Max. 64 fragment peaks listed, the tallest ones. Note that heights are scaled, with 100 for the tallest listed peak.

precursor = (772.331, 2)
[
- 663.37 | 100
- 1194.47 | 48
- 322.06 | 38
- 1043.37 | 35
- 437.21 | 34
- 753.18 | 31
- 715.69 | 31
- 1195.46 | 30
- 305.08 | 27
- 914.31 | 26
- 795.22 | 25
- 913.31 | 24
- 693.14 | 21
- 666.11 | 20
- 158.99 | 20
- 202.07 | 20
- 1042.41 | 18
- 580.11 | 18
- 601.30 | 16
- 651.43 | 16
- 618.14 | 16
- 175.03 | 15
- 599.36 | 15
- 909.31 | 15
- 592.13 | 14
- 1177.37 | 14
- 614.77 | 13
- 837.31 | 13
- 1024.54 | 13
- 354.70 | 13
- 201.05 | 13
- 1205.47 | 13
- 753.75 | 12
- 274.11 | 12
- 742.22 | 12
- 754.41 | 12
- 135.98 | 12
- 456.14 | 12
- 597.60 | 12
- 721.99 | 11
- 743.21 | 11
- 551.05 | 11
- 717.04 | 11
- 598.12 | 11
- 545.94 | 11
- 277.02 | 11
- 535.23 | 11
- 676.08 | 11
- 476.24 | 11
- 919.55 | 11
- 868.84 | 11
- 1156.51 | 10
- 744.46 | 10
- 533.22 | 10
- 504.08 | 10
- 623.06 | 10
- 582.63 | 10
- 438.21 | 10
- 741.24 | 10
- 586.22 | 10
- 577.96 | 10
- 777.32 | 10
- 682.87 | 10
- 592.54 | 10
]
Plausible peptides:
#1 WYGNNNENDYVR (99%)
Modified residues: none | Formula: C67H90N20O23 | Theoretical neutral mass: 1542.6488 Da | Backbone bonds with an ion: 7 of 11 | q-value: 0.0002 | Source protein: Glycosyl transferase, group 1 (Tery_3818, Q10Y12)
Fragment annotation: 175.03 y1+, 274.11 y2+, 437.21 y3+, 666.11 y5+, 795.22 y6+, 909.31 y7+, 1194.47 y10+, 777.32 y6-H2O+, 1177.37 y10-NH3+, 504.08 b4-NH3+, 618.14 b5-NH3+, 322.06 a2+, 135.98 immonium Y, 438.21 y3+ isotope, 1195.46 y10+ isotope

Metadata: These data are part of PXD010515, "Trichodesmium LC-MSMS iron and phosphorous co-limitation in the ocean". The biological source of the sample is Trichodesmium erythraeum IMS101. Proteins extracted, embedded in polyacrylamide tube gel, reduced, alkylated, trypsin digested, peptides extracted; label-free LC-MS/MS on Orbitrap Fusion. Conditions of this sample: strain: IMS101. Enzymatic digestion was performed using trypsin. For these measurements the instrument was Orbitrap Fusion. Fragment m/z values are accurate only to about 0.5.